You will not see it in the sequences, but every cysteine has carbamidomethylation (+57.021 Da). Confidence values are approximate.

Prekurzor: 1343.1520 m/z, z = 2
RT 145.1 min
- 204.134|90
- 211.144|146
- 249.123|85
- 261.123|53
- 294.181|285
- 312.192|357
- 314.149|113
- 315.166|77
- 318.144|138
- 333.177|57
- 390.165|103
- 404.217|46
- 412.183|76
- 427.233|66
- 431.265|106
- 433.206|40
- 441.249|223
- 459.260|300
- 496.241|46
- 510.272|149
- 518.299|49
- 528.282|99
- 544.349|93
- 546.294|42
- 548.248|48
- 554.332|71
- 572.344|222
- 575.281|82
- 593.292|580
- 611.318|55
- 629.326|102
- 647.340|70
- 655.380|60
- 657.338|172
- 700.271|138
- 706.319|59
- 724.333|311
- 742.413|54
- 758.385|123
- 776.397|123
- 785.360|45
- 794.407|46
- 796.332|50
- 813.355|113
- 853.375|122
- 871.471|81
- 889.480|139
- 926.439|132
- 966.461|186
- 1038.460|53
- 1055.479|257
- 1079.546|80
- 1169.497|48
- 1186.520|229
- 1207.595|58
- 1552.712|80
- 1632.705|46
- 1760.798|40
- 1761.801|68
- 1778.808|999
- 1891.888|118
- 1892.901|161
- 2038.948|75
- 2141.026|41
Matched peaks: y2 +GK 204.134 | y3 +E 333.177 | y4 +Y 496.241 | y5 +P 593.292 | y6 +M 724.333 | y7 +E 853.375 | y8 +L 966.461 | y9 +I 1079.546 | y10 +Q 1207.595 | y13 +ANC 1552.712 | y15 +PE 1778.808 | y16 +I 1891.888 | y17 +F 2038.948 | b4 433.206 | b5 +L 546.294 | b6 +T 647.340 | b7 +F 794.407 | y3-18 315.166 | y5-18 575.281 | y6-18 706.319 | y15-18 1760.798 | b3-18 318.144 | b5-18 528.282 | b6-18 629.326 | b7-18 776.397 | b8-18 889.480 | a5 518.299 | int PL 211.144 | int TF 249.123 | int PY 261.123 | int PLT-18 294.181 | int PLT 312.192 | int PYE 390.165 | int PEAN 412.183 | int FPLT 459.260 | int PLTFI 572.344 | int PEANCQ 700.271 | y15-18 M+1 1761.801 | y16 M+1 1892.901
Match: TSFPLTFIPEANCQILEMPYEGK
Confidence: 0.99
Molecular formula: C122H185N27O37S2; Calculated monoisotopic mass: 2684.2866 Da; Precursor mass error: +1.1 ppm; Matched intensity: 70%; Bonds covered: 15 of 22; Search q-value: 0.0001; Protein match: Serpin B6 (LOC115569725, A0A671Z2S5); Taxon: Sparus aurata; Observed mass: 2684.289 Da; Residues the ladder does not order: T1-P4, P9-E10, A11-C13, G22-K23

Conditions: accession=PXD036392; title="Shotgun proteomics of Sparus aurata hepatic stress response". Derived from Sparus aurata. The sample: material: liver; trial: net handling; time: 45 days. Protease: trypsin. Spectra were acquired on Q Exactive.